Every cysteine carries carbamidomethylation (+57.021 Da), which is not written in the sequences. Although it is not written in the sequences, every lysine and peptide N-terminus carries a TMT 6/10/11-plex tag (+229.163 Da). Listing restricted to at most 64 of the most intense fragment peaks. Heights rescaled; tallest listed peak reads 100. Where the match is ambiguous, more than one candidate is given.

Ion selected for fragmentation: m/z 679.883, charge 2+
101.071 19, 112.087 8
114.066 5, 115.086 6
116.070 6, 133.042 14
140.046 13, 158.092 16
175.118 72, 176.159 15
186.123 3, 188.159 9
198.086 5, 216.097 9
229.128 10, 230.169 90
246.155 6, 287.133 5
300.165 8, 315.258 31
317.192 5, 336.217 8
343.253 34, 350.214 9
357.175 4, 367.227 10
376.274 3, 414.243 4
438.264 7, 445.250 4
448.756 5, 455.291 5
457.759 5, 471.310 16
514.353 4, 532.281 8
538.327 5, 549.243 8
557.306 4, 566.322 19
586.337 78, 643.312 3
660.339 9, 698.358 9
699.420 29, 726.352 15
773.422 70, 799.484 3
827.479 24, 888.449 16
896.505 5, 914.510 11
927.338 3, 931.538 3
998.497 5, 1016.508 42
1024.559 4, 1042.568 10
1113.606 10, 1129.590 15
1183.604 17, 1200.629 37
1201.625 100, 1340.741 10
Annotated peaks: y1+ +R (175.118), y2+ +A (246.155), y3+ +A (317.192), y4+ +Q (445.250), y5+ +S (532.281), y6+ +Q (660.339), y7+ +I (773.422), y8+ +D (888.449), y9+ +Q (1016.508), b1+ +I (343.253), b2+ +Q (471.310), b3+ +D (586.337), b4+ +I (699.420), b5+ +Q (827.479), b6+ +S (914.510), b7+ +Q (1042.568), b8+ +A (1113.606), y1-NH3+ (158.092), y2-NH3+ (229.128), y3-NH3+ (300.165), y6-NH3+ (643.312), y9-H2O+ (998.497), b6-H2O+ (896.505), b7-H2O+ (1024.559), a1+ (315.258), a5+ (799.484), internal QS-H2O (198.086), internal QS (216.097), internal SQA (287.133), internal QDI (357.175), imm(Q) (101.071), imm(R-NH3) (112.087), tag ion (230.169)
First choice: IQDIQSQAAR, almost certain
Molecular formula: C54[13C]4H100N17[15N]O19 | Theoretical neutral mass: 1357.7517 Da | Backbone bonds with an ion: 9 of 9 | Protein match: Tudor domain-containing protein (NEMVEDRAFT_v1g246510, A7SP53) | Neutral mass: 1357.751 Da

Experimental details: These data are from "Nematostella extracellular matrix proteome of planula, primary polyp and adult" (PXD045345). The sample is from Nematostella vectensis. Peptides were generated by digestion with trypsin. Recorded on Q Exactive.